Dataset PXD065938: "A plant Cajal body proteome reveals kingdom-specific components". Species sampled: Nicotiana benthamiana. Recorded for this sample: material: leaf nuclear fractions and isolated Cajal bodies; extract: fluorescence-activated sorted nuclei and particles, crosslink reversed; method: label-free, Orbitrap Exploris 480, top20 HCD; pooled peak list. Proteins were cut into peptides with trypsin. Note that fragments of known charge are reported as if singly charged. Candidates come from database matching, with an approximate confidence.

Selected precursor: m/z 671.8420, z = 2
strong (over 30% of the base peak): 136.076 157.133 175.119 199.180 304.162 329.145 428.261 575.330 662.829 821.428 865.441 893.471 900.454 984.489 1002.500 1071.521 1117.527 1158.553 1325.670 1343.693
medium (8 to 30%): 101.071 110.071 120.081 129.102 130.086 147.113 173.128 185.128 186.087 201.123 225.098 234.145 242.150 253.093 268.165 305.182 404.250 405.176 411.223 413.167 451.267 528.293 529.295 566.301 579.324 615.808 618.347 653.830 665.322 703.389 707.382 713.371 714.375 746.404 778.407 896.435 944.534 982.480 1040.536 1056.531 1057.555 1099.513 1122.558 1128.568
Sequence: ALSSYNQSFGLR (99%)
Formula: C59H91N17O19 | Error: +1.3 ppm | Matched intensity: 29% | Observed mass: 1341.669 Da
Marked peaks:
Q immonium 101.071
F immonium 120.081
Y immonium 136.076
a2+ 157.133
y1+ 175.119
b2+ 185.128
y5+ 579.324
prec-H2O++ 662.829
y6+ 707.382
y7+ 821.428
y8+ 984.489
y9+ 1071.521
y10+ 1158.553